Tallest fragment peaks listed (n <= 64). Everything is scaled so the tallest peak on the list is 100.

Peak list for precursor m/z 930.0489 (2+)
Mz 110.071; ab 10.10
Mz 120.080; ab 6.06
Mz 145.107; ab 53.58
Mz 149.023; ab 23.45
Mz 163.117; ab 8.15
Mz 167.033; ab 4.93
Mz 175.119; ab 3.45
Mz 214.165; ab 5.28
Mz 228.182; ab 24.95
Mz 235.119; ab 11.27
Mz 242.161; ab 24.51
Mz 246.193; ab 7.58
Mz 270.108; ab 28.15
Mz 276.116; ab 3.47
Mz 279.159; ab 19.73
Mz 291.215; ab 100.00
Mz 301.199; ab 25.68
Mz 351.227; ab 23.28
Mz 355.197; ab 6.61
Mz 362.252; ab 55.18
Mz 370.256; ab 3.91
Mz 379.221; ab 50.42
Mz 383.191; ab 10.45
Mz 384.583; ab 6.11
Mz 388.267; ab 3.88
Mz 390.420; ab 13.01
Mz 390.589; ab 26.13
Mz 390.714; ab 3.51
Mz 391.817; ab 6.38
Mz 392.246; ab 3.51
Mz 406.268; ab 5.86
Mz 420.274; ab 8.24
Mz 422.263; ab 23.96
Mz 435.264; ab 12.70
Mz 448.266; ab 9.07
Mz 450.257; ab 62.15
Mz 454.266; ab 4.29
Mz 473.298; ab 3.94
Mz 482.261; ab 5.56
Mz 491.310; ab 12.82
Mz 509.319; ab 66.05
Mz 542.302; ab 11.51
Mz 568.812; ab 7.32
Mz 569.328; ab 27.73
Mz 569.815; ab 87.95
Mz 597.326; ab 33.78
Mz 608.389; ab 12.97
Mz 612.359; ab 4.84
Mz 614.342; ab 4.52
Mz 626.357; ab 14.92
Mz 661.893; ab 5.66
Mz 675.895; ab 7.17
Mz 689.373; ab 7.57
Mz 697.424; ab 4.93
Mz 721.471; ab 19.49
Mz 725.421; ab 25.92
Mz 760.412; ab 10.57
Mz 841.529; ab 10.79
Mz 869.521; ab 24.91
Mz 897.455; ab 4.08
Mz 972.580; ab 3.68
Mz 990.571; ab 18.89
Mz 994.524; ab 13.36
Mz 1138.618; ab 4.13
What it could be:
- [+144.1021]-PHAFK[+144.1021]PGDLVFAK[+144.1021]: 99%
Modifications: an iTRAQ 4-plex tag on the N-terminus, an iTRAQ 4-plex tag on K5 and an iTRAQ 4-plex tag on K13
Calculated monoisotopic mass: 1858.0831 Da
Precursor error: +0.1 ppm
Matched intensity: 71%
Bond coverage: 10 of 12
Protein: Hepatoma-derived growth factor-related protein 2 (HDGFL2, Q7Z4V5)
Order not shown by the fragments: P6-D8
Ion assignments: 110.071 (Imm-H), 120.080 (Imm-F), 145.107 (intact tag), 214.165 (a1), 242.161 (b1), 270.108 (internal PGD), 291.215 (y1), 351.227 (a2), 362.252 (y2), 370.256 (internal K[+144.1021]P), 379.221 (b2), 383.191 (internal PGDL), 420.274 (internal FK[+144.1021]), 422.263 (a3), 450.257 (b3), 482.261 (internal PGDLV), 491.310 (y3-H2O), 509.319 (y3), 542.302 (internal K[+144.1021]PGD), 569.328 (a4), 569.815 (b8^2), 597.326 (b4), 608.389 (y4), 626.357 (b9^2), 675.895 (b10^2), 721.471 (y5), 841.529 (a5), 869.521 (b5), 990.571 (y8), 1138.618 (b8)

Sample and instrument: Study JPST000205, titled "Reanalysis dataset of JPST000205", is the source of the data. This sample is of Homo sapiens origin. Quantitative proteomics comparing a metastatic clone of the colorectal cancer cell line HCT116 with its non-metastatic parent clone. Samples were iTRAQ 4-plex labelled (metastatic: 116/117. Experimental condition: strain: HCT116; material: cells; health: colorectal cancer; itraq mix: metastatic clone (116, 117) vs non-metastatic parent clone (114, 115). Digest: trypsin. Measured on LTQ Orbitrap Velos.